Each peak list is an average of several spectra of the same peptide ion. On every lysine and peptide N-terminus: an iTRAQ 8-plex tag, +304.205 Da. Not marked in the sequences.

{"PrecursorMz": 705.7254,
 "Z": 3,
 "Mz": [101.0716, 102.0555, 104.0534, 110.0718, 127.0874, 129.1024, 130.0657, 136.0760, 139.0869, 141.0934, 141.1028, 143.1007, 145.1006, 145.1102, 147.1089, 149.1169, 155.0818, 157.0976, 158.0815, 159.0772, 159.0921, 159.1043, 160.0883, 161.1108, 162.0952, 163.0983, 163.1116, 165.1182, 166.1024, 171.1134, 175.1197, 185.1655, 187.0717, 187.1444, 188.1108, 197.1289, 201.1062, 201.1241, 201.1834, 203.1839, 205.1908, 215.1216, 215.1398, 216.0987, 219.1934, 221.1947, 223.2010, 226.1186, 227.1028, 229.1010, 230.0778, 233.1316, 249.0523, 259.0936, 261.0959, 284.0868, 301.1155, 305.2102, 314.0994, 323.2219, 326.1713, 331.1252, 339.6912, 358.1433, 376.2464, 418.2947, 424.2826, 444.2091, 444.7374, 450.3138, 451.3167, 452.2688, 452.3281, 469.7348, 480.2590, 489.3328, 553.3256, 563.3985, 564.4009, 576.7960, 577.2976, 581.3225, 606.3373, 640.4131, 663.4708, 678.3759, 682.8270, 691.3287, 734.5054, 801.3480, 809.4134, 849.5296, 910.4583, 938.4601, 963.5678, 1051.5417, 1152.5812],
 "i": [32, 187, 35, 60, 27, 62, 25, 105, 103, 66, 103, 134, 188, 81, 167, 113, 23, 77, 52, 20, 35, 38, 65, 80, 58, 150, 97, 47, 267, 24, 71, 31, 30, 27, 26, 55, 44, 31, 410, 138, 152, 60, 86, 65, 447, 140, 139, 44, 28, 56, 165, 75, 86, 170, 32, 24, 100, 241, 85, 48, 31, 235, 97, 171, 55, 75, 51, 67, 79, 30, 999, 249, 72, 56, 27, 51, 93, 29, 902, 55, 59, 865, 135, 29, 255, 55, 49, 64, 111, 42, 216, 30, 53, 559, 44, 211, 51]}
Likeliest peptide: FEPMELTNDAVIK - 99%
Matched intensity: 47%
Bonds covered: 11 of 12
Protein match: Cell division protein FtsZ (ftsZ, P0A9A6)
Location: 2-14
Order not shown by the fragments: F1-E2
Ions assigned: 102.0555 -> imm. E | 104.0534 -> imm. M | 301.1155 -> NDA internal | 305.2102 -> intact tag | 331.1252 -> TND internal | 358.1433 -> EPM internal | 424.2826 -> a1 | 444.2091 -> LTND internal | 451.3167 -> y1 | 452.3281 -> y1 isotope | 553.3256 -> a2 | 564.4009 -> y2 | 581.3225 -> b2 | 663.4708 -> y3 | 678.3759 -> b3 | 734.5054 -> y4 | 809.4134 -> b4 | 849.5296 -> y5 | 910.4583 -> a5 | 938.4601 -> b5 | 963.5678 -> y6 | 1051.5417 -> b6 | 1152.5812 -> b7

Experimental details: The material is from Escherichia coli. Fragmentation type: HCD.